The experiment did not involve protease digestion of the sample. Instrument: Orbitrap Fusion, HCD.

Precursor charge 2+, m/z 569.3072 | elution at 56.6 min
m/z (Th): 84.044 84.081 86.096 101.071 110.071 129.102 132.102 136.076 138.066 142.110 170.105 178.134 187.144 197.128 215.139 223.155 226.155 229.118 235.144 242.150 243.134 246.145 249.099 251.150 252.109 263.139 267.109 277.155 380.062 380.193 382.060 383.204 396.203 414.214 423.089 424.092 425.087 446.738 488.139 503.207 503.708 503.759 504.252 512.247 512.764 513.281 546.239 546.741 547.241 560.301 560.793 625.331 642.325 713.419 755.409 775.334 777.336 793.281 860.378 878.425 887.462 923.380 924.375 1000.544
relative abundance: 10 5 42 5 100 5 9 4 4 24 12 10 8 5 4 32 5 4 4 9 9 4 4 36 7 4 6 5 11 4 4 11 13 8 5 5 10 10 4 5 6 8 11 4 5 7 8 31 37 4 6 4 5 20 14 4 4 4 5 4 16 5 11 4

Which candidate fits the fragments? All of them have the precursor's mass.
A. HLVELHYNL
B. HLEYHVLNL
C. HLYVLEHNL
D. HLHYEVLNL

Option C: HLYVLEHNL. b and y ions matched in the spectrum: 7 for A, 8 for B, 13 for C and 7 for D.

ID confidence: 0.99
Marked peaks:
84.044,imm E-H2O
86.096,imm L/I
110.071,imm H
132.102,y1
136.076,imm Y
215.139,LE-CO internal
223.155,a2
229.118,y2-NH3
235.144,YV-CO internal
243.134,LE internal
246.145,y2
249.099,EH-H2O internal
251.150,b2
252.109,HN internal
263.139,YV internal
267.109,EH internal
277.155,LY internal
380.193,LEH internal
383.204,y3
396.203,b3-H2O
414.214,b3
446.738,b7++
503.759,b8++
512.247,y4
513.281,b4
560.301,precursor-H2O++
560.793,precursor-NH3++
625.331,y5
755.409,b6
887.462,y7
1000.544,y8